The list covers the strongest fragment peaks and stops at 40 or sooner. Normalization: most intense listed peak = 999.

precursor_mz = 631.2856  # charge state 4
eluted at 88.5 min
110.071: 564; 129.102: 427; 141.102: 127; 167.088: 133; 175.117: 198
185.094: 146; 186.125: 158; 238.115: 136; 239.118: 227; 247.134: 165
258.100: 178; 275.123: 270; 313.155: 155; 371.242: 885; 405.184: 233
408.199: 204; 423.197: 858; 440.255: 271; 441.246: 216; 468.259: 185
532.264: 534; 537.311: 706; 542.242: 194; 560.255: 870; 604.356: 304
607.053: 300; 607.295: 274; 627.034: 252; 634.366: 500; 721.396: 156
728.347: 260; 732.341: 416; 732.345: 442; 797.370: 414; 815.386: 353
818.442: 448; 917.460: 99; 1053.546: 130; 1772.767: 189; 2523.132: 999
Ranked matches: {"(ac)-AATHHPASPTGGKPSS(ph)PSPPS(ph)PVR": "65%", "(ac)-AATHHPASPTGGKPS(ph)SPSPPS(ph)PVR": "25%", "(ac)-AATHHPASPT(ph)GGKPSSPSPPS(ph)PVR": "5%"}
Annotation under the best match: 371.242 -> y3, 560.255 -> b5, 423.197 -> b4, 537.311 -> y5-H3PO4, 110.071 -> imm. H, 532.264 -> a5, 634.366 -> y6-H3PO4, 818.442 -> y8-H3PO4, 732.345 -> y6, 797.370 -> b8-H2O, 815.386 -> b8, 440.255 -> y4-H3PO4, 275.123 -> internal HH, 728.347 -> b7, 627.034 -> precursor-NH3^4, 405.184 -> b4-H2O, 441.246 -> internal PTGGK, 408.199 -> b8^2, 175.117 -> y1, 542.242 -> b5-H2O, 1772.767 -> b18-H2O, 186.125 -> y3^2, 721.396 -> y7-H3PO4, 185.094 -> b2

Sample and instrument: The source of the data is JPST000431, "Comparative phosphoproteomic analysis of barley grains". The sample: organism: Hordeum vulgare; material: seed embryo; extract: phosphopeptide enrichment (HAMMOC). Proteins were digested with trypsin. Which instrument? TripleTOF 5600.